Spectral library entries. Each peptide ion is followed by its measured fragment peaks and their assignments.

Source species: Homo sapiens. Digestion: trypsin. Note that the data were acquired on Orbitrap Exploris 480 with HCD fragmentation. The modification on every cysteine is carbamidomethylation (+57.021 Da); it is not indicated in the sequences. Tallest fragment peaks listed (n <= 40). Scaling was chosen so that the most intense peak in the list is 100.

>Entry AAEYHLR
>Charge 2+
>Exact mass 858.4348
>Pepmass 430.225
#mz	Rel. Int.	assignment
129.103	19.19
130.086	9.70
136.076	19.31	imm Y
141.103	27.73
143.082	59.67	b2
147.113	26.64
157.134	17.50
159.092	14.90
173.092	12.84	int AE-CO
175.119	51.07	y1
185.165	12.10
201.087	10.35	int AE
203.103	34.79
208.954	16.32
213.135	17.21
213.160	11.40
218.151	31.98
228.579	10.24
231.098	46.04
240.098	12.24
244.166	20.46
272.125	12.71	b3
279.166	23.36
288.204	24.83	y2
294.667	27.12	y4++
350.183	27.78	y5-H2O++
360.029	10.85
394.707	27.03	y6++
425.262	44.07	y3
516.242	15.23
556.321	22.46
557.323	49.37
559.295	37.18
588.326	79.79	y4
627.357	15.58
628.361	38.40
699.358	12.57	y5-H2O
717.369	100.00	y5
745.376	20.31
788.406	24.58	y6
ID confidence: confident

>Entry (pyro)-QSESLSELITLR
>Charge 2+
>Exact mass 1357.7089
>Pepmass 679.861
#mz	Rel. Int.	assignment
120.081	8.12
129.102	7.23
136.076	6.14
147.113	3.48
171.076	4.32	a2
173.129	4.68	int SL-CO
175.119	13.21	y1
183.113	3.93	int SL-H2O
185.165	4.72
199.071	11.96	b2
201.124	3.44	int SL
211.108	5.60
213.160	5.13
217.082	4.85	int SE
228.587	3.83
229.118	3.91
288.203	6.42	y2
310.104	4.48	b3-H2O
311.171	3.43
328.114	5.91	b3
339.166	100.00
387.150	3.71	a4
389.251	22.02	y3
397.135	19.26	b4-H2O
415.146	14.18	b4
424.255	13.71
452.250	41.70
482.224	4.05
502.335	13.54	y4
510.219	11.02	b5-H2O
528.229	4.42	b5
551.317	3.56
597.250	4.01	b6-H2O
615.418	13.54	y5
726.291	3.45	b7-H2O
744.461	15.72	y6
813.483	3.95	y7-H2O
831.493	63.18	y7
944.577	8.16	y8
1031.609	4.75	y9
ID confidence: confident